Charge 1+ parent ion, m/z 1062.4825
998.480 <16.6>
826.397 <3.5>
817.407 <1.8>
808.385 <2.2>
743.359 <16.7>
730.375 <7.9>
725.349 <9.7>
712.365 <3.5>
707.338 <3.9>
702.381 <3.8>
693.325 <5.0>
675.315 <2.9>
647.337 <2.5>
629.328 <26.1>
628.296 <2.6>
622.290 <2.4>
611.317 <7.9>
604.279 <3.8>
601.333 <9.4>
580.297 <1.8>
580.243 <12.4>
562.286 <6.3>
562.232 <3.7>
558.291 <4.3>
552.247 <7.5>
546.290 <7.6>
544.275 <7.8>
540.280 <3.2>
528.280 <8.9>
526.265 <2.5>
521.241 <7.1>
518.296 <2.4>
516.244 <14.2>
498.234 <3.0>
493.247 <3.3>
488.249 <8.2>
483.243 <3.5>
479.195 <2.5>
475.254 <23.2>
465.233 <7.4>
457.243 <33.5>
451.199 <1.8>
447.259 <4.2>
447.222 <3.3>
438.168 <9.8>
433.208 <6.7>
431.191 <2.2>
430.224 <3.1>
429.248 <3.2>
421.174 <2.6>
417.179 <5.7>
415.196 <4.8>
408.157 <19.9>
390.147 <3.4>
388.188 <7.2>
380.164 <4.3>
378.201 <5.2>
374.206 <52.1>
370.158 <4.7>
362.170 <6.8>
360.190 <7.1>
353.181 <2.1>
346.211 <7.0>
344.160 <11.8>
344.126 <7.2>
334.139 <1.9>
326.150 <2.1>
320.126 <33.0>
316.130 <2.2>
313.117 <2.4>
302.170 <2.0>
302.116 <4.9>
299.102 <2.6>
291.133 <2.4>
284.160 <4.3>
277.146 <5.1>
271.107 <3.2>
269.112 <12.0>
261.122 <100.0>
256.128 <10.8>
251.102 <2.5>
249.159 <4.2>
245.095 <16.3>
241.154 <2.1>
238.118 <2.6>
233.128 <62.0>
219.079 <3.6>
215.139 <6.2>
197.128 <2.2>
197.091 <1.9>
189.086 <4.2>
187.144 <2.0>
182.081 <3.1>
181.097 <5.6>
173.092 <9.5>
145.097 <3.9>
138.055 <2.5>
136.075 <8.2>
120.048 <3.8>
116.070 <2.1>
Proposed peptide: TAM(ox)PYLTSY (0.99)
Modifications: oxidation on M3
Theoretical neutral mass: 1061.4739 Da
Precursor error: +1.2 ppm
Matched intensity: 29%
Bond coverage: 7 of 8
From protein: YTH domain-containing family protein 2 (YTHDF2, Q9Y5A9)
Position in protein: 81-89
Measured neutral mass: 1061.475 Da
Order not fixed by the main ion series: T1-A2
Peaks accounted for: 136.075 immonium Y | 145.097 a2 | 173.092 b2 | 182.081 y1 | 251.102 y2-H2O | 256.128 b3-CH4SO | 269.112 y2 | 320.126 b3 | 353.181 b4-CH4SO | 370.158 y3 | 417.179 b4 | 465.233 y4-H2O | 483.243 y4 | 516.244 b5-CH4SO | 552.247 a5 | 562.232 b5-H2O | 580.243 b5 | 628.296 y5-H2O | 629.328 b6-CH4SO | 675.315 b6-H2O | 693.325 b6 | 725.349 y6-H2O | 730.375 b7-CH4SO | 743.359 y6 | 817.407 b8-CH4SO | 826.397 y7-CH4SO | 998.480 precursor-CH4SO

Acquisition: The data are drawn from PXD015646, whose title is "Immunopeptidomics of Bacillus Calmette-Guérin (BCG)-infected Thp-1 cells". Experimental condition: organism: Homo sapiens infected with Mycobacterium bovis BCG; strain: THP-1; material: macrophage-like cells (PMA-differentiated); treatment: infection with BCG-GFP; extract: HLA class I-bound peptides (W6/32 immunoprecipitation); fraction: pooled even HPLC fractions. The samples were not digested with a protease. What were the spectra measured on? Orbitrap Fusion Lumos.